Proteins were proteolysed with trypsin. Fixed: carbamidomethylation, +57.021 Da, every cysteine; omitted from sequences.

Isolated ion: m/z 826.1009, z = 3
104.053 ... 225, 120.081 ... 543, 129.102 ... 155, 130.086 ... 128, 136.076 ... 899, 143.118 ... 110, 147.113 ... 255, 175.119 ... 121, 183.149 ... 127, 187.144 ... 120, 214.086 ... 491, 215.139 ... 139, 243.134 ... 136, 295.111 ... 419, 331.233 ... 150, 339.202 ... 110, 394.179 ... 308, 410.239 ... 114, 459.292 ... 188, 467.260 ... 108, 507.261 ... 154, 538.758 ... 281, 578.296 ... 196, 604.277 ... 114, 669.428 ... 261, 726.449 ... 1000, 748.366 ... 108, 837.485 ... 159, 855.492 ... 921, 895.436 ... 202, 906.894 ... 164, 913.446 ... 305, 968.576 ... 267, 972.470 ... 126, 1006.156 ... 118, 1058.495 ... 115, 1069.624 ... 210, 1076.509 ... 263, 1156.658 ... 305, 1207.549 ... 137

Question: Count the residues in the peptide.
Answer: Its length is 22 residues.

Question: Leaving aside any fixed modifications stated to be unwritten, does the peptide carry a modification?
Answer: Yes, the peptide bears oxidation on M2.

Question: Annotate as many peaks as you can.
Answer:
147.113	y1
331.233	y3
459.292	y4
669.428	y6
726.449	y7
855.492	y8
968.576	y9
1069.624	y10
1156.658	y11
295.111	b2
394.179	b3
507.261	b4
578.296	b5
913.446	b8
1076.509	b9
1207.549	b10
129.102	y1-H2O
130.086	y1-NH3
837.485	y8-H2O
748.366	b7-H2O
895.436	b8-H2O
1058.495	b9-H2O
187.144	int TI-CO
215.139	int TI
243.134	int IE
339.202	int PIQ
410.239	int PIQA
104.053	immonium M
120.081	immonium F
136.076	immonium Y

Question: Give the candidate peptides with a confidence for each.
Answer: FM[+15.9949]VIASTFYMLSTIEGPIQAIK
Probability: 0.99

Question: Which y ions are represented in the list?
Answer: y1, y3, y4, y6, y7, y8, y9, y10 and y11.

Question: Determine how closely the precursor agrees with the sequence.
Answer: Theoretical m/z 826.1004; mass error +0.6 ppm.

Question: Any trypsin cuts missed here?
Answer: No.